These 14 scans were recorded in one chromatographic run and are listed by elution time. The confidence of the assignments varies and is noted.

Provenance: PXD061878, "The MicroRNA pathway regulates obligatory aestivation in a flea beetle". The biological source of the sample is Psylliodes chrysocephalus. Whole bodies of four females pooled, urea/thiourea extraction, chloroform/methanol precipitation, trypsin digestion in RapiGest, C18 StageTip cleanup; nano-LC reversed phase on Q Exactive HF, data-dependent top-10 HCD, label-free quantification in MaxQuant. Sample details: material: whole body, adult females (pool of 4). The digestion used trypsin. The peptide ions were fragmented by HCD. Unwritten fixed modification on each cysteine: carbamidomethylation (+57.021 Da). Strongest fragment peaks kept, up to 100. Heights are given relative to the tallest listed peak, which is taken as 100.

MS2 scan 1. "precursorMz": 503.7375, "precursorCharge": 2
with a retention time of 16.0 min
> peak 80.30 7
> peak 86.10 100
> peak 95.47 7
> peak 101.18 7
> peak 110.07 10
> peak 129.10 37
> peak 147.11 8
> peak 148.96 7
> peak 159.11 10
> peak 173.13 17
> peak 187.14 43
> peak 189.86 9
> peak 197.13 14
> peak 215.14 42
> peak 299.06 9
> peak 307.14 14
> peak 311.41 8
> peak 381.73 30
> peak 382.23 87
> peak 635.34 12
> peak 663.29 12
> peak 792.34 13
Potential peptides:
* LTECPVCK: 85%
Molecular formula: C41H71N11O14S2
Theoretical neutral mass: 1005.4623 Da
Explained intensity: 56%
Cleavages seen: 4 of 7
Neutral mass: 1005.460 Da
Peak annotations: y1 = 147.11; y2 = 307.14; y5 = 663.29; y6 = 792.34; b2 = 215.14; y1-18 = 129.10; b2-18 = 197.13; a2 = 187.14; L/I immonium = 86.10

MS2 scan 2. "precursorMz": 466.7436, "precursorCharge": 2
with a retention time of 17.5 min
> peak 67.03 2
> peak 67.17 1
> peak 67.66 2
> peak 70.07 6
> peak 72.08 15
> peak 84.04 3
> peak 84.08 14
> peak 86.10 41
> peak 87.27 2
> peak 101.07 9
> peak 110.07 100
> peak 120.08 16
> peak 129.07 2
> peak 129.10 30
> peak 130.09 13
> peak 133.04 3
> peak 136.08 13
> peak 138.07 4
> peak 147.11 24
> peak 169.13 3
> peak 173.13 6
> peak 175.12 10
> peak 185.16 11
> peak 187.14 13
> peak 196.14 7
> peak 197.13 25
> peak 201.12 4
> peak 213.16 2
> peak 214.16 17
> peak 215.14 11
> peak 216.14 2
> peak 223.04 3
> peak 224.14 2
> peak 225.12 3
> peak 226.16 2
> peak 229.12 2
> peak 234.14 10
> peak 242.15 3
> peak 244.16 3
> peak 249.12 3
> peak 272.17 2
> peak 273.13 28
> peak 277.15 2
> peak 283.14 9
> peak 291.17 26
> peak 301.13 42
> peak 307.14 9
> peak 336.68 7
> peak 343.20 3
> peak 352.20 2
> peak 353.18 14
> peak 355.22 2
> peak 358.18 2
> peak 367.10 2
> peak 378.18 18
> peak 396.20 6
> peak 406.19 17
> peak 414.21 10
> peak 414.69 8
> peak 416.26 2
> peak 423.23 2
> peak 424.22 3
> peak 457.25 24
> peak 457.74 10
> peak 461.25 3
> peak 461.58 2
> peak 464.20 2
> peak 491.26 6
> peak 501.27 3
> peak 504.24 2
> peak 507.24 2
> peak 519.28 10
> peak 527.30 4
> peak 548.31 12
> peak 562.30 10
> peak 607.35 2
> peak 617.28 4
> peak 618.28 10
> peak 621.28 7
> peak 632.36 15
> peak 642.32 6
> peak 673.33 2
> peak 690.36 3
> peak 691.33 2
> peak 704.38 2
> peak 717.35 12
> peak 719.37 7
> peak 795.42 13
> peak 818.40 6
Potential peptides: no reliable match
Neutral mass: 931.473 Da

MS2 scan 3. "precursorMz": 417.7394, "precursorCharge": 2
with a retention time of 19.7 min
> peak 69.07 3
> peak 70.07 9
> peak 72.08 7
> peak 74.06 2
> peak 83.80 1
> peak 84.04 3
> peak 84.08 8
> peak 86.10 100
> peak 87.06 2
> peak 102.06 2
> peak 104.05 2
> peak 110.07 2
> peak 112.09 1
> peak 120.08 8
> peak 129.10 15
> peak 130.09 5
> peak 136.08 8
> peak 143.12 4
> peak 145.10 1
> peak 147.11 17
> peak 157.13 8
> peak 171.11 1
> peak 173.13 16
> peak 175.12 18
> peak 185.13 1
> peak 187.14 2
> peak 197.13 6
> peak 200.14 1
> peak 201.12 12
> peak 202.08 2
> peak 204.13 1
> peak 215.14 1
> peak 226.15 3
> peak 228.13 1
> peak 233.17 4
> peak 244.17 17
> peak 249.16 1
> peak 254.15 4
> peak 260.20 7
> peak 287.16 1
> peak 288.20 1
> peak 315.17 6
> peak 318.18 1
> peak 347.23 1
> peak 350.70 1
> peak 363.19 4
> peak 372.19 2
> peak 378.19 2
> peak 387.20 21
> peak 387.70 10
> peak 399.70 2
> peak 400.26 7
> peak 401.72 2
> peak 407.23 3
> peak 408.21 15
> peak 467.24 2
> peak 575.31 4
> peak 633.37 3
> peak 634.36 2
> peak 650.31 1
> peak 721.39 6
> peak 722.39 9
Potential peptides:
* ISNIYPK: 85%
Molecular formula: C39H63N9O11
Theoretical neutral mass: 833.4647 Da
Explained intensity: 56%
Cleavages seen: 6 of 6
Neutral mass: 833.464 Da
Peak annotations: y1 = 147.11; y2 = 244.17; y3 = 407.23; y5 = 634.36; y6 = 721.39; b2 = 201.12; b3 = 315.17; y1-18 = 129.10; y1-17 = 130.09; y2-18 = 226.15; a2 = 173.13; int(NI-28) = 200.14; int(SN) = 202.08; int(NI) = 228.13; P immonium = 70.07; K-17 immonium = 84.08; L/I immonium = 86.10; N immonium = 87.06; Y immonium = 136.08

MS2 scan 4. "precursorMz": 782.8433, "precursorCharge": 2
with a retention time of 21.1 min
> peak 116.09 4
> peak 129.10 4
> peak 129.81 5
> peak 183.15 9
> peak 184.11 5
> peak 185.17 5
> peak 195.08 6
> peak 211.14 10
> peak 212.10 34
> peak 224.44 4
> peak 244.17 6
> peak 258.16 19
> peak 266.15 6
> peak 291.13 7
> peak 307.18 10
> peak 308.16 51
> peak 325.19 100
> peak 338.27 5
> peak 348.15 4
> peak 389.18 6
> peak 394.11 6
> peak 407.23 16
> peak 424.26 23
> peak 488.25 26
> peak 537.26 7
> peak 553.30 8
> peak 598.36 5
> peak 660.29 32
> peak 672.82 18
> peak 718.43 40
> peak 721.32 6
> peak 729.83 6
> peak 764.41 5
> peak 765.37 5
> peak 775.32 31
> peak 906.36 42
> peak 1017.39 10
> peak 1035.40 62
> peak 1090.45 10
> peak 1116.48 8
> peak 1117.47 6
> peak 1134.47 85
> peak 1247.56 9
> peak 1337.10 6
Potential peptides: none found
Neutral mass: 1563.672 Da

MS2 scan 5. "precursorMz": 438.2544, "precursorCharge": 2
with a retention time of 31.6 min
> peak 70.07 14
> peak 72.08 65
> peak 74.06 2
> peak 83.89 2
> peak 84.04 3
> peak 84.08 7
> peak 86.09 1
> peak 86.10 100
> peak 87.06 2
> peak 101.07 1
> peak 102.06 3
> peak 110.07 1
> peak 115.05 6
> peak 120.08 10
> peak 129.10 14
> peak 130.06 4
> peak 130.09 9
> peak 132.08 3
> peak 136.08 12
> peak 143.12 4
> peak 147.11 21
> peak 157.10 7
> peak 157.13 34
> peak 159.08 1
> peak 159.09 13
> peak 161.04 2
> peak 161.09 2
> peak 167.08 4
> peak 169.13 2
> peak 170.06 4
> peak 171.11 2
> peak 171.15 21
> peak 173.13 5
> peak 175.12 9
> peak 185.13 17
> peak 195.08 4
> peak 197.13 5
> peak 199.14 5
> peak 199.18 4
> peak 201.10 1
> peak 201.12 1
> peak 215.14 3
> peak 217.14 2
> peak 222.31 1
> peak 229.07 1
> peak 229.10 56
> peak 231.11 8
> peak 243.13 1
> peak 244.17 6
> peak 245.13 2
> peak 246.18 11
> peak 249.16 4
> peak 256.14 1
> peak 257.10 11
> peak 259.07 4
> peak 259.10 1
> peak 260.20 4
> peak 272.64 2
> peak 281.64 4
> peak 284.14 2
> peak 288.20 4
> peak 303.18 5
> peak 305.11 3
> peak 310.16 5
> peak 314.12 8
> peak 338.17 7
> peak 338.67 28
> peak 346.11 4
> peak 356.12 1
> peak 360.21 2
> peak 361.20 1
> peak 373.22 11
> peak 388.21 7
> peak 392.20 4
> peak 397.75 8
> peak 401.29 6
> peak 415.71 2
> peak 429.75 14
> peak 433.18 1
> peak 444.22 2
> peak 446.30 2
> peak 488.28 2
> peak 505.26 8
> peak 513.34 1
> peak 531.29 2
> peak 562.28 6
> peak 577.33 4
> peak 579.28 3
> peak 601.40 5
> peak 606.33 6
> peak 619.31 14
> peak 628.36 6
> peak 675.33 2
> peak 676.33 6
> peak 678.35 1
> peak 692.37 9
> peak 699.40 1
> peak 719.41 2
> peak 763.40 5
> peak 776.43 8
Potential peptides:
* VGLCSVLK: 90%
Molecular formula: C38H70N10O11S
Theoretical neutral mass: 874.4946 Da
Explained intensity: 33%
Cleavages seen: 6 of 7
Neutral mass: 874.494 Da
Peak annotations: y1 = 147.11; y2 = 260.20; y4 = 446.30; y5 = 606.33; y6 = 719.41; y6^2 = 360.21; y7 = 776.43; b2 = 157.10; y1-17 = 130.09; y4-17^2 = 215.14; a2 = 129.10; V immonium = 72.08; K-17 immonium = 84.08; L/I immonium = 86.10

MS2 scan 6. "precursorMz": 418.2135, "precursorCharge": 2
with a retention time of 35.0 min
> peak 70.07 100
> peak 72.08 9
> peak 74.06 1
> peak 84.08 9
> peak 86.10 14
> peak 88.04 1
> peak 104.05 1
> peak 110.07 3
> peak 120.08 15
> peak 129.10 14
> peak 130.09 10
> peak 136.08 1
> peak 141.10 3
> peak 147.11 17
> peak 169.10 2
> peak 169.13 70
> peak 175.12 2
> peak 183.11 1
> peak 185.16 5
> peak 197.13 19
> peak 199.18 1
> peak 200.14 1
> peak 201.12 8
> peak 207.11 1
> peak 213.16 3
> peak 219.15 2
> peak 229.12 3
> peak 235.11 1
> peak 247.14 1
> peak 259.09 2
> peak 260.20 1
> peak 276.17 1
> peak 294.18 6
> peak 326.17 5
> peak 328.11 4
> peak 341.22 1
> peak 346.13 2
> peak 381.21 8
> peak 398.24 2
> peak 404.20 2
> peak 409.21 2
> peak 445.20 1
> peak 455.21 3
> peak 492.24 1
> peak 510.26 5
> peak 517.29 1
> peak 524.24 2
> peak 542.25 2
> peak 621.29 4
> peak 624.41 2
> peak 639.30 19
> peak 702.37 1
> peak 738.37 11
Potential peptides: none found
Neutral mass: 834.412 Da

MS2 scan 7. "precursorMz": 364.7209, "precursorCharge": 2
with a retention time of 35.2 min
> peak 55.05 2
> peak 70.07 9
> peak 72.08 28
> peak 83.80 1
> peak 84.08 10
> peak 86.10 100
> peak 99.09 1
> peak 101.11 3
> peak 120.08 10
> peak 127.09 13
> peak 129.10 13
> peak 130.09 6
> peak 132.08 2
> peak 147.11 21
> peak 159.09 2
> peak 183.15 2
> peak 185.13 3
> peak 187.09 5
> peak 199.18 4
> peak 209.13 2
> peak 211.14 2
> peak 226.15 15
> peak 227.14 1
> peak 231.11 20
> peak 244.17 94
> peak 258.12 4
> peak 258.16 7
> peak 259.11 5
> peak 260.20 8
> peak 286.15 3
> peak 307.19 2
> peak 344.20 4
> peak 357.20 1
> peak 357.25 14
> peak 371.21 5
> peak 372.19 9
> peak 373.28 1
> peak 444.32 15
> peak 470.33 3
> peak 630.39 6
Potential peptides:
* AADIIPK at M+1: 40%
* KADGPIK: 20%
Neutral mass: 727.427 Da (M+1 peak)
Peak annotations, assuming the first: y1 = 147.11; y2 = 244.17; y3 = 357.25; y4 = 470.33; y1-18 = 129.10; y1-17 = 130.09; y2-18 = 226.15; y2-17 = 227.14; int(IP-28) = 183.15; int(IP) = 211.14; P immonium = 70.07; K-17 immonium = 84.08; L/I immonium = 86.10; K immonium = 101.11

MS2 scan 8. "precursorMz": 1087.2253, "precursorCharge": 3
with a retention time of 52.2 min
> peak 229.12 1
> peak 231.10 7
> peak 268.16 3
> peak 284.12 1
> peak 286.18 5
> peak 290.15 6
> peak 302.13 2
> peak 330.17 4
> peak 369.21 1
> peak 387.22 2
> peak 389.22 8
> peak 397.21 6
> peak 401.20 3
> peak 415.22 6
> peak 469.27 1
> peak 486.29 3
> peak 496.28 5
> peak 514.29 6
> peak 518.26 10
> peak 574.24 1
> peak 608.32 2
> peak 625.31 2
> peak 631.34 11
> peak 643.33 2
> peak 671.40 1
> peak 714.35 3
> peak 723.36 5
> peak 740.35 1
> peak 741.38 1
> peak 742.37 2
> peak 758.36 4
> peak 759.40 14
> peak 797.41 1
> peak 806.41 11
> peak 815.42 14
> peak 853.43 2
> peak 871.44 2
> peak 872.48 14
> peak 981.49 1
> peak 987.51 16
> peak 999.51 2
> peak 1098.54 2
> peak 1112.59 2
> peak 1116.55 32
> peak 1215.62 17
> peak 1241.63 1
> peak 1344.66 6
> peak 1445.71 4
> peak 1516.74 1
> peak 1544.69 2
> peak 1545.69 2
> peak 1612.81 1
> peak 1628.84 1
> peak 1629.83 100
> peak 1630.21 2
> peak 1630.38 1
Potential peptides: not identified
Neutral mass: 3258.654 Da

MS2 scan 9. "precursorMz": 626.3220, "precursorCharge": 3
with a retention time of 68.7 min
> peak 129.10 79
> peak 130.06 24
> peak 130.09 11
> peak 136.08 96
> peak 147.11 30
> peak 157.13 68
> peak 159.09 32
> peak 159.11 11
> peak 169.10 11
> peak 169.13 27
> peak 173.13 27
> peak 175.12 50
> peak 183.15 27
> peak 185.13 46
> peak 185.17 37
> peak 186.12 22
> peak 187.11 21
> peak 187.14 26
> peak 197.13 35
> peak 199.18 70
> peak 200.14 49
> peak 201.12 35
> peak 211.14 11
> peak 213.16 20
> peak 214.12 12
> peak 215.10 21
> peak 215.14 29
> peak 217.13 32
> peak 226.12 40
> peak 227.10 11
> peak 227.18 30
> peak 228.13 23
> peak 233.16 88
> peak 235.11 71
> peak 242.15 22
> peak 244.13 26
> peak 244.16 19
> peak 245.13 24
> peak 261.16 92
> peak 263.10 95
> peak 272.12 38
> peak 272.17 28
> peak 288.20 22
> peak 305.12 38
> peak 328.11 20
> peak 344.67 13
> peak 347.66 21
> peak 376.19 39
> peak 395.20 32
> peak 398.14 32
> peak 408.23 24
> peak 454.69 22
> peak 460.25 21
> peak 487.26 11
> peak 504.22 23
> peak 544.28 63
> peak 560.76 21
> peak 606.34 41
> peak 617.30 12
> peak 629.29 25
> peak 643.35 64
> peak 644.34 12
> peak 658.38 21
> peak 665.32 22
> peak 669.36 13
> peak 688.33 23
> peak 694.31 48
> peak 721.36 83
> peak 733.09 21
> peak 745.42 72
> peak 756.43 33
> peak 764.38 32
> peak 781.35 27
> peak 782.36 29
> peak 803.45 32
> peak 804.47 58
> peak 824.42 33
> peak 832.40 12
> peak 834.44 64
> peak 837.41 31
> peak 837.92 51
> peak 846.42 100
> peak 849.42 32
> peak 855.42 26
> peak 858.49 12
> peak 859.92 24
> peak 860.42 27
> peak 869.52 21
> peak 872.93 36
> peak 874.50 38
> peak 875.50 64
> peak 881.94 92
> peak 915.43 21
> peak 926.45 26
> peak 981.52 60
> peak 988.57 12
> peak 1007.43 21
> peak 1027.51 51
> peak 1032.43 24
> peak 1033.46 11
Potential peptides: no peptide assigned
Neutral mass: 1875.944 Da

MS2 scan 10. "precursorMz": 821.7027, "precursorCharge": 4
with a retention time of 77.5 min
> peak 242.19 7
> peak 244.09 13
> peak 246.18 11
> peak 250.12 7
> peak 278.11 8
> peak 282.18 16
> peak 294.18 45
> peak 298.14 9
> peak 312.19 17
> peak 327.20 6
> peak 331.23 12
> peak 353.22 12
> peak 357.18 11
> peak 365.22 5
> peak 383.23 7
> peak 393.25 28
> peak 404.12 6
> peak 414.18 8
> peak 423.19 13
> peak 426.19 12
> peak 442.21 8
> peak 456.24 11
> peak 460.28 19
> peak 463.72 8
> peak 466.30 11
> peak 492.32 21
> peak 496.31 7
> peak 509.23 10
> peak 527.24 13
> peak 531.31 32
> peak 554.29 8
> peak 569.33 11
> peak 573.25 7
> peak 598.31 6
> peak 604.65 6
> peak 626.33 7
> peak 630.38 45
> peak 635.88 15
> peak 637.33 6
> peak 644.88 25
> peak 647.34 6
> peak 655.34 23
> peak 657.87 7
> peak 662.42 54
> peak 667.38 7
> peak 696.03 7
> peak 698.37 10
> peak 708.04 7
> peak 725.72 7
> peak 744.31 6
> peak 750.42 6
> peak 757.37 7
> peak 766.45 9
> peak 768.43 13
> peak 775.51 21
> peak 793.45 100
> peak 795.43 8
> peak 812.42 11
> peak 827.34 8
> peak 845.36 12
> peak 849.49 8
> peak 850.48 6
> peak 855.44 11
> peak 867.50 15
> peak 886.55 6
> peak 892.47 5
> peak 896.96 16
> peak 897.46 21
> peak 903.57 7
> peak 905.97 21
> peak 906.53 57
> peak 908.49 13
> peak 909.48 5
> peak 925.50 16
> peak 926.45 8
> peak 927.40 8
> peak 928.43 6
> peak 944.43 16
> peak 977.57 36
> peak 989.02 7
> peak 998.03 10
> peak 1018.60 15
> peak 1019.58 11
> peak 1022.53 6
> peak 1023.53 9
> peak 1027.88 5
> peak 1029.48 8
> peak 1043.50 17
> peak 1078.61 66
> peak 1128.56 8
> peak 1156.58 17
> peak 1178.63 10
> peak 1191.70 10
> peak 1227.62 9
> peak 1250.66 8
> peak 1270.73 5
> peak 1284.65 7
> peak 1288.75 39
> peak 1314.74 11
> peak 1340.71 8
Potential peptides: no confident match
Neutral mass: 3282.782 Da

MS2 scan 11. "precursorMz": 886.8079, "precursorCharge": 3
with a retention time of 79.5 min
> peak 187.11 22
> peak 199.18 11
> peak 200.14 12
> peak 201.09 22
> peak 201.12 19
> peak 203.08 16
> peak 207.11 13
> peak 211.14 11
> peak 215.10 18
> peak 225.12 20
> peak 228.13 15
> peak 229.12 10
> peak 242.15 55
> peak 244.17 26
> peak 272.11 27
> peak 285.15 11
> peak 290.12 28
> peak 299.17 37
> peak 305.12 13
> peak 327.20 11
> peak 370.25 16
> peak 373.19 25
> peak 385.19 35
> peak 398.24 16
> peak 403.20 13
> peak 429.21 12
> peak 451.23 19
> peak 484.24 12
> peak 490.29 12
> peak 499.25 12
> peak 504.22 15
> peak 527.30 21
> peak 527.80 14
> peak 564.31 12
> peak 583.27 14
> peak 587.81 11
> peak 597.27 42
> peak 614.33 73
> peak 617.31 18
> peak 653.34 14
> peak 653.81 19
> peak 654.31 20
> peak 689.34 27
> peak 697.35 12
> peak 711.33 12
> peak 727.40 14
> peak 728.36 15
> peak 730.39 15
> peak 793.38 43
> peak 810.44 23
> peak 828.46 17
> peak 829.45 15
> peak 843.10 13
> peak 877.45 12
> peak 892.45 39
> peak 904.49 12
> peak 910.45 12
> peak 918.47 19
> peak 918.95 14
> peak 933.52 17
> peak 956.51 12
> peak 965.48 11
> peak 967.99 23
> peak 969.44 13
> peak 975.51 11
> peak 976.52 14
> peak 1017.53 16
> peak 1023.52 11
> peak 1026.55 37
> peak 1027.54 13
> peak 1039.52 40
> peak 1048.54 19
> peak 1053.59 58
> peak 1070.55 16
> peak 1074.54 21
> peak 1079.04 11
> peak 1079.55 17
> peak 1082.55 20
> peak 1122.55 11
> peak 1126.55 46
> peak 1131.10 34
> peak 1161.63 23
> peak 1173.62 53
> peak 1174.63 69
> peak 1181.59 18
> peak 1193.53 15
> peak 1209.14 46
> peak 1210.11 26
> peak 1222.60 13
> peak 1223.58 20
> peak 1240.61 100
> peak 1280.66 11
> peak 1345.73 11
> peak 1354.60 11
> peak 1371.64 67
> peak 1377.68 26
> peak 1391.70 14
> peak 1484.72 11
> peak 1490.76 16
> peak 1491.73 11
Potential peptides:
* IQGVLNVVSEELHDVPLYYTLEK: 99%
Molecular formula: C122H192N28O38
Theoretical neutral mass: 2657.3952 Da
Explained intensity: 15%
Cleavages seen: 9 of 22
Neutral mass: 2657.402 Da
Peak annotations: y4 = 490.29; y8 = 1026.55; y15^2 = 918.47; y16^2 = 967.99; y17^2 = 1017.53; y18^2 = 1074.54; y19^2 = 1131.10; y21^2 = 1209.14; b2 = 242.15; b3 = 299.17; b4 = 398.24; b2-17 = 225.12

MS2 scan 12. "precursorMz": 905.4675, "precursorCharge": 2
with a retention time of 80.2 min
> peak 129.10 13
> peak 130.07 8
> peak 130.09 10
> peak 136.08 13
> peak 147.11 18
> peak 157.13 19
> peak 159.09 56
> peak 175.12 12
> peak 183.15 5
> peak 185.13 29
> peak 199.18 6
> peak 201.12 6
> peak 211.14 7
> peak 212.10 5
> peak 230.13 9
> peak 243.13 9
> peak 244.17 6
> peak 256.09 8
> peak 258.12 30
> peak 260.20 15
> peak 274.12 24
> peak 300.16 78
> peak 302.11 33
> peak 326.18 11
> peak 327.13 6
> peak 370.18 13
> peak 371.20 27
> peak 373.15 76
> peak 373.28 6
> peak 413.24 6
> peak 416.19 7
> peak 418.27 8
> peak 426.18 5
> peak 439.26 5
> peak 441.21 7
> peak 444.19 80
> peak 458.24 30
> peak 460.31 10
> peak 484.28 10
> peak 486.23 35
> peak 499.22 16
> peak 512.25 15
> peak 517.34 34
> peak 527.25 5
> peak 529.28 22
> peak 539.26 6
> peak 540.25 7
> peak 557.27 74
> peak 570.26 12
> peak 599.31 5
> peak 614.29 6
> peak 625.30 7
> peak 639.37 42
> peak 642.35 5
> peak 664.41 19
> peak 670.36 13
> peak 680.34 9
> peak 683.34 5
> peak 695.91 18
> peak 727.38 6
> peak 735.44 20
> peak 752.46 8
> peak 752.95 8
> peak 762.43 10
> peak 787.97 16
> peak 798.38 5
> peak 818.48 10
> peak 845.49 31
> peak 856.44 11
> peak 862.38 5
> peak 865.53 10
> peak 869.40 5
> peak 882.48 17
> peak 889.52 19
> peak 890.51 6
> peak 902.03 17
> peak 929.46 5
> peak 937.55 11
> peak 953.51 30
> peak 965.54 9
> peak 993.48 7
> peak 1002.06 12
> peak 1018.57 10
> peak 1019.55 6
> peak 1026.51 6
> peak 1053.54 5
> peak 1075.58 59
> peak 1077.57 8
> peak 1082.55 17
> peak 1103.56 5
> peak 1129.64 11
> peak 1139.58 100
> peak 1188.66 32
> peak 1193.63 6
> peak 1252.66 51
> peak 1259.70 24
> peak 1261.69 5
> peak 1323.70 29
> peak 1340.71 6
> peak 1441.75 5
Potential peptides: not identified
Neutral mass: 1808.920 Da

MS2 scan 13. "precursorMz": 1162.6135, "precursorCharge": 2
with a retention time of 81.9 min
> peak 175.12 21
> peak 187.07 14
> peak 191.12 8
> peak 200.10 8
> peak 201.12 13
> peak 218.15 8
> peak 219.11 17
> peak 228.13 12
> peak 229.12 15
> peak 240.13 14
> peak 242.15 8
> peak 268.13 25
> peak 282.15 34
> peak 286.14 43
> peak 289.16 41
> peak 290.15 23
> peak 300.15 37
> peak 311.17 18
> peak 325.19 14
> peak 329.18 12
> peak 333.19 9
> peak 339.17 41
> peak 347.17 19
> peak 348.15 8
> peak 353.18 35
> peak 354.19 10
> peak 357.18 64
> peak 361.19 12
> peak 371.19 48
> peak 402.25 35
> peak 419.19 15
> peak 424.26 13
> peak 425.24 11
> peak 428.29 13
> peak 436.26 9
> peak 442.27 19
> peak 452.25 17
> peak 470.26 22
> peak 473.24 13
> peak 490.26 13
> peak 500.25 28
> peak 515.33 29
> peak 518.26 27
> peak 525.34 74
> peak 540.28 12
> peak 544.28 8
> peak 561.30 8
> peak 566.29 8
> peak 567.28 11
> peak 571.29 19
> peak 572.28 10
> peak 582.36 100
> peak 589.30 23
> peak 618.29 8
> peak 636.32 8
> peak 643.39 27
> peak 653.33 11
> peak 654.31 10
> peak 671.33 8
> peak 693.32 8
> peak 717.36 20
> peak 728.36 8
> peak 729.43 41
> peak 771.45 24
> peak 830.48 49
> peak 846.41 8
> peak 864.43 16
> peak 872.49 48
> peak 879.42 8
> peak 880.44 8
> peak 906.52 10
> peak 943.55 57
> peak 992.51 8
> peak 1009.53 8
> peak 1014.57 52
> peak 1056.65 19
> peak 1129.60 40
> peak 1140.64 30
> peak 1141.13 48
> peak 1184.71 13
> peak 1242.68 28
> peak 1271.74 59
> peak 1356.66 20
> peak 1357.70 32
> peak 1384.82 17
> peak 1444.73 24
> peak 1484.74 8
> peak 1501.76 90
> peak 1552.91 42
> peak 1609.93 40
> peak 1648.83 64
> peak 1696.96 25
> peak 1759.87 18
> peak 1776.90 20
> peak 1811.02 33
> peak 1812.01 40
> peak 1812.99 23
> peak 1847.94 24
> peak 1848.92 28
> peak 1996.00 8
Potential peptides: unassigned
Neutral mass: 2323.212 Da

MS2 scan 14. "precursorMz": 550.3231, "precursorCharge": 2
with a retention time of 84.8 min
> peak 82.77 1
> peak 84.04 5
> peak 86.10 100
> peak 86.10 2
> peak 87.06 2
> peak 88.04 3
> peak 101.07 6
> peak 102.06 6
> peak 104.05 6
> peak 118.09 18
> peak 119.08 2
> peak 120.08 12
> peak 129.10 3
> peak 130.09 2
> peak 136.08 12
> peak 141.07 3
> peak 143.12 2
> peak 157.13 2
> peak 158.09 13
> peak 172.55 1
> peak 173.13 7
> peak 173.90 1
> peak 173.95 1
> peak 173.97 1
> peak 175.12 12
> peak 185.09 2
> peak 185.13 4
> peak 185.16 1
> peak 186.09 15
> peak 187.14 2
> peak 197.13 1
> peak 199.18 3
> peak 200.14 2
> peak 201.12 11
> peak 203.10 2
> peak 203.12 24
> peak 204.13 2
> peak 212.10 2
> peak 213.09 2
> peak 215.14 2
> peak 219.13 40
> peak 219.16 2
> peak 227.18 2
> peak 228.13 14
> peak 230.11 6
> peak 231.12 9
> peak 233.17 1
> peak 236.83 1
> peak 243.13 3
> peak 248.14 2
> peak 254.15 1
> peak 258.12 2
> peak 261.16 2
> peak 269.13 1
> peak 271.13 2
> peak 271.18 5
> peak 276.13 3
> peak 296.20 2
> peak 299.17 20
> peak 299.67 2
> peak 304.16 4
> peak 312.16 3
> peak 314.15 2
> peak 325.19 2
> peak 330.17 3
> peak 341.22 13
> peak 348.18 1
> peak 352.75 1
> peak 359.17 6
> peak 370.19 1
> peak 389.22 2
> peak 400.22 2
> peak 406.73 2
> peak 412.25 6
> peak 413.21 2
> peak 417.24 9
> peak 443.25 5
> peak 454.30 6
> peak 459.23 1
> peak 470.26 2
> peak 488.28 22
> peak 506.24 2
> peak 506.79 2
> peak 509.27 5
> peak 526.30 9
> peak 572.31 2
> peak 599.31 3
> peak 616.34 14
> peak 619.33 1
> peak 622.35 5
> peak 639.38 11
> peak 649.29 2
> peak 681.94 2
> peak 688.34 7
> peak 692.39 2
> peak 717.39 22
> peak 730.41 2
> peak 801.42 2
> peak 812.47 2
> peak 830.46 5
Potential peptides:
* NALINILETV: 95%
Molecular formula: C49H86N12O16
Theoretical neutral mass: 1098.6285 Da
Explained intensity: 54%
Cleavages seen: 8 of 9
Neutral mass: 1098.632 Da
Peak annotations: y1 = 118.09; y2 = 219.13; y3 = 348.18; b2 = 186.09; b3 = 299.17; b4 = 412.25; b5 = 526.30; b6 = 639.38; y2-18 = 201.12; y3-18 = 330.17; y4-18 = 443.25; b5-17 = 509.27; b6-17 = 622.35; a1 = 87.06; a2 = 158.09; a3 = 271.18; int(AL-28) = 157.13; int(AL) = 185.13; int(LI-28) = 199.18; int(IN-28) = 200.14; int(LE-28) = 215.14; int(LI) = 227.18; int(IN) = 228.13; int(LE) = 243.13; int(LIN) = 341.22; int(LINI) = 454.30; int(NILE) = 470.26; E-18 immonium = 84.04; L/I immonium = 86.10; E immonium = 102.06